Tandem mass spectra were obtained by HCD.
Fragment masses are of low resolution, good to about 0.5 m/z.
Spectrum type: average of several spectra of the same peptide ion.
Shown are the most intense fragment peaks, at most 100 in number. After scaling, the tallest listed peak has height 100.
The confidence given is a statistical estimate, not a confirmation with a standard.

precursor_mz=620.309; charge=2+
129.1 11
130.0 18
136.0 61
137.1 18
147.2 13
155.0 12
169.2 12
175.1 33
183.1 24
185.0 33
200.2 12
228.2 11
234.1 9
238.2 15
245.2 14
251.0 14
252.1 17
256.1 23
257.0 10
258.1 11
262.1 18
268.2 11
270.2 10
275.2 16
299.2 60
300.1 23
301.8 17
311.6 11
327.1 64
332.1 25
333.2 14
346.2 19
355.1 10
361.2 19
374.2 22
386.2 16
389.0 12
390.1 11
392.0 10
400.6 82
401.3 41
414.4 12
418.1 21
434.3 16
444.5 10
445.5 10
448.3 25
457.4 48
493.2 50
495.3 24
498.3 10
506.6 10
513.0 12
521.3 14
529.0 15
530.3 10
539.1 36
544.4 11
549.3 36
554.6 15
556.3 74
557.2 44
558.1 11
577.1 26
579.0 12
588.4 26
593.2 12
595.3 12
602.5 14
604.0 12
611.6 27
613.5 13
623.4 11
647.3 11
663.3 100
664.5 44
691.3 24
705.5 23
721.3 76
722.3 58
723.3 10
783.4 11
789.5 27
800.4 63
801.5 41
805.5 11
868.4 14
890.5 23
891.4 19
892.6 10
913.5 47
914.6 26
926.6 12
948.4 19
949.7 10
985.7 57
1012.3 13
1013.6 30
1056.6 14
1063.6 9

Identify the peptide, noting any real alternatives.
YYLHNTSVSR (confident)

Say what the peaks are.
* 175.1 = y1
* 245.2 = y2-NH3
* 262.1 = y2
* 275.2 = y5 2+
* 299.2 = a2
* 327.1 = b2
* 361.2 = y3
* 400.6 = y7 2+
* 448.3 = y4
* 457.4 = y8 2+
* 549.3 = y5
* 663.3 = y6
* 664.5 = y6 iso1
* 691.3 = b5
* 800.4 = y7
* 801.5 = y7 iso1
* 913.5 = y8
* 914.6 = y8 iso1

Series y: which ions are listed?
y1, y2, y3, y4, y5, y6, y7 and y8.

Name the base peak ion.
The peak at m/z 663.3 is y6: the last 6 residues (NTSVSR), charge 1+.

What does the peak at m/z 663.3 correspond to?
Identity of m/z 663.3: y6 - the last 6 residues (NTSVSR), charge 1+.

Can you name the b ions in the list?
b2 and b5.